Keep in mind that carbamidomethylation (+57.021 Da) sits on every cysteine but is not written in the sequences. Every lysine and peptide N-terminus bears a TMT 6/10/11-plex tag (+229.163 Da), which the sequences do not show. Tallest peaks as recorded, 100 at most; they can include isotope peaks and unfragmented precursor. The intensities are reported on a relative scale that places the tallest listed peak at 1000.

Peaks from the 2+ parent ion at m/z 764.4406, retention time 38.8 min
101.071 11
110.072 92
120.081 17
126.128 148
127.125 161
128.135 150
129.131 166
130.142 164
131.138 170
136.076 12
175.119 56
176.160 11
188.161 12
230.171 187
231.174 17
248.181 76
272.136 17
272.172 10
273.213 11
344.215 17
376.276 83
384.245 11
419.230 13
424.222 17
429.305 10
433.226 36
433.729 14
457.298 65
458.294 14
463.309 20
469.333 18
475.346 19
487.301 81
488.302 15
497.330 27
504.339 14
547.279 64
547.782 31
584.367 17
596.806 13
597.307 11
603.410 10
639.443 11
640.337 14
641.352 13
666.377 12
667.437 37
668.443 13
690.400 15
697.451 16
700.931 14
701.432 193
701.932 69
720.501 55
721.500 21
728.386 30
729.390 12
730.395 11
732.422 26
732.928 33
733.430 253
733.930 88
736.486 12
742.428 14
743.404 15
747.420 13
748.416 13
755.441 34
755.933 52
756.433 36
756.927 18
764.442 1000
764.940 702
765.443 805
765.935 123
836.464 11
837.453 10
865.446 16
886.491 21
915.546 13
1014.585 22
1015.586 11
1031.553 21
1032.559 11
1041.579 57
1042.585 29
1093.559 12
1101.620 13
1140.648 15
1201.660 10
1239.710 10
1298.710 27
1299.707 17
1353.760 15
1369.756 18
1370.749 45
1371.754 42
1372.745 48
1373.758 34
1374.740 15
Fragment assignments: 175.119 is y1 +R, 487.301 is y4 +VVN, 1031.553 is y9, 1201.660 is y11 +GL, 384.245 is b2 +PG, 497.330 is b3 +L, 584.367 is b4 +S, 697.451 is b5 +L, 1041.579 is b8 +TQD, 1140.648 is b9 +V, 1239.710 is b10 +V, 1353.760 is b11 +N, 272.136 is y2-NH3, 469.333 is a3, 755.441 is parent-H2O^2, 755.933 is parent-NH3^2, 764.442 is parent^2, 101.071 is imm Q, 230.171 is intact tag, 126.128 is reporter, 127.125 is reporter, 128.135 is reporter, 129.131 is reporter, 130.142 is reporter, 131.138 is reporter, 231.174 is intact tag 13C, 488.302 is y4 13C, 756.433 is parent-NH3^2 13C, 756.927 is parent-NH3^2 13C2, 764.940 is parent^2 13C, 765.443 is parent^2 13C2, 1032.559 is y9 13C, 1042.585 is b8 13C
Sequences that fit:
- PGLSLTQDVVNR | confident, 99%
Molecular formula: C63[13C]4H115N18[15N]O21
Error: +3.1 ppm
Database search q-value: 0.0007
Measured neutral mass: 1526.867 Da

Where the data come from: Sample origin: Rattus norvegicus. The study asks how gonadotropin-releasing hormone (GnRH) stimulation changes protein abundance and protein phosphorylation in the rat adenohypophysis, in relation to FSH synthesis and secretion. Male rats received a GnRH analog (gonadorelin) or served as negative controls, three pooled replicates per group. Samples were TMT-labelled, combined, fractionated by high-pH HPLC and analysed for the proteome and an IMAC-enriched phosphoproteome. The sample: material: adenohypophysis; multiplexed conditions: negative control and GnRH (gonadorelin) treated. Proteolysis: trypsin. Run on Q Exactive HF, fragmented with HCD.